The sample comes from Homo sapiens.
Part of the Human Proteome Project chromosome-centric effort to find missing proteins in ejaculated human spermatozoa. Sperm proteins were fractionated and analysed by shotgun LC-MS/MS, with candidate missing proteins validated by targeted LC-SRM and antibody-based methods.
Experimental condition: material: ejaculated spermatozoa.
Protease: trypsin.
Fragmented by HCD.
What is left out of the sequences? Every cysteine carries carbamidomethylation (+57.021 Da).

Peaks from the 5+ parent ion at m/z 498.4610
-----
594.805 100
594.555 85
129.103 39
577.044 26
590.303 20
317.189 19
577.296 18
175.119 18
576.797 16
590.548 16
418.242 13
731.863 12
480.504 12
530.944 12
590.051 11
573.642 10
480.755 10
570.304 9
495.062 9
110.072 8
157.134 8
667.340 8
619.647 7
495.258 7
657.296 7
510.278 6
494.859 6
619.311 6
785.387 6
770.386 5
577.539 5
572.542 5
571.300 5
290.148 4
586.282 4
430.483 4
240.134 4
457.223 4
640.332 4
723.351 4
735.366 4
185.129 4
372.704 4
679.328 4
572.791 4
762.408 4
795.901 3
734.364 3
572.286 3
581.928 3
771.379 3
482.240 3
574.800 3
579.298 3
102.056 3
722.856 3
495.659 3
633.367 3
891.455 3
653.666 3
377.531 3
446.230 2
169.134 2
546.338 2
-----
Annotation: 175.119 -> y1; 290.148 -> y2; 418.242 -> y3; 546.338 -> y4; 633.367 -> y5; 317.189 -> y5²⁺; 762.408 -> y6; 891.455 -> y7; 446.230 -> y7²⁺; 510.278 -> y8²⁺; 574.800 -> y9²⁺; 667.340 -> y11²⁺; 731.863 -> y12²⁺; 795.901 -> y13²⁺; 530.944 -> y13³⁺; 573.642 -> y14³⁺; 640.332 -> y16³⁺; 185.129 -> b2; 570.304 -> b5; 770.386 -> b7; 735.366 -> b13²⁺; 619.311 -> b16³⁺; 372.704 -> y6-H2O²⁺; 722.856 -> y12-H2O²⁺; 723.351 -> y12-NH3²⁺; 157.134 -> a2; 494.859 -> p-H2O⁵⁺; 495.062 -> p-NH3⁵⁺; 102.056 -> immonium E; 495.258 -> p-NH3⁵⁺ M+1; 619.647 -> b16³⁺ M+1
Proposed sequence: IANRDAEKKEGQEKEESKKDR [very high]
PTMs: none; Taxon: Homo sapiens; Stretches of unproven order: I1-A2, N3-D5, A6-E7, G11-Q12